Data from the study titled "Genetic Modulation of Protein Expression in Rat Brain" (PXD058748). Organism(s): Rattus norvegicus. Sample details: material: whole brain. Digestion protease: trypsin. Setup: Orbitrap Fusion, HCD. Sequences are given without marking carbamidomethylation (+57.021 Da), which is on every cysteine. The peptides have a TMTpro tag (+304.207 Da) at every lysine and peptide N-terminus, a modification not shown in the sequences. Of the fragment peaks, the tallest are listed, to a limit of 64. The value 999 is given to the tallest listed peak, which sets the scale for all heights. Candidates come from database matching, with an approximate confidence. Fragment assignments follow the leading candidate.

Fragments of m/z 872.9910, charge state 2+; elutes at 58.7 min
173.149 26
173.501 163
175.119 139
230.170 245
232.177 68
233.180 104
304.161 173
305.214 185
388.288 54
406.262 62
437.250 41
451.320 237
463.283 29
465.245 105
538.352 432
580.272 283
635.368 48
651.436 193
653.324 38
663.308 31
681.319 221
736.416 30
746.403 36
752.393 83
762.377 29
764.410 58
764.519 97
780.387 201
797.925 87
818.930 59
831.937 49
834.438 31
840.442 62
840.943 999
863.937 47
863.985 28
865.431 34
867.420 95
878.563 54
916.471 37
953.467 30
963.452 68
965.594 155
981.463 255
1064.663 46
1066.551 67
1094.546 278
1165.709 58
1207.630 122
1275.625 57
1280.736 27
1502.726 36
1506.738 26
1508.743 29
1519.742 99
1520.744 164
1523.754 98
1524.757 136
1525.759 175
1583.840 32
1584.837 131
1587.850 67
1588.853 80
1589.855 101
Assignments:
mz,ion
305.21,intact tag
437.25,a1
451.32,y1
465.25,b1
538.35,y2
580.27,b2
651.44,y3
653.32,a3
663.31,b3-H2O
681.32,b3
752.39,a4
762.38,b4-H2O
764.52,y4
780.39,b4
863.99,precursor-H2O++
867.42,b5
878.56,y5
953.47,a6
963.45,b6-H2O
965.59,y6
981.46,b6
1064.66,y7
1066.55,a7
1094.55,b7
1165.71,y8
1207.63,b8
1280.74,y9
Call: CDTVSNLISK [99%]
Monoisotopic mass: 1743.9686 Da
Intensity explained: 47%
Bonds covered: 9 of 9
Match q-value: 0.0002
Measured neutral mass: 1743.967 Da
Order taken from the database: none